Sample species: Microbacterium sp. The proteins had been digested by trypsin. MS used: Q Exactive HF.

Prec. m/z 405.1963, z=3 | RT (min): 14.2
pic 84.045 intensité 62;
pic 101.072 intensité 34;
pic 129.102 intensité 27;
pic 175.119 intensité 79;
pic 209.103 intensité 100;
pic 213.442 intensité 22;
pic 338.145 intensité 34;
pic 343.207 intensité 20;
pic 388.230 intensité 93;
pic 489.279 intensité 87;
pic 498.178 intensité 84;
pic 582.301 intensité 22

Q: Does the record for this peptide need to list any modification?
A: Yes, the peptide has carbamidomethylation on C4.

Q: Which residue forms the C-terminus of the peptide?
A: The residue is arginine (R).

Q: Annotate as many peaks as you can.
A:
  175.119 y1
  388.230 y4
  489.279 y5
  209.103 b2
  338.145 b3
  498.178 b4
  84.045 Imm-E-H2O
  101.072 Imm-Q

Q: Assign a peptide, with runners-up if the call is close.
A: AHEC(cam)VQTGGVR (confidence 0.99)

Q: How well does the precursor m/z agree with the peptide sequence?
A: Using the theoretical m/z of 405.1963, one obtains an error of +0.1 ppm.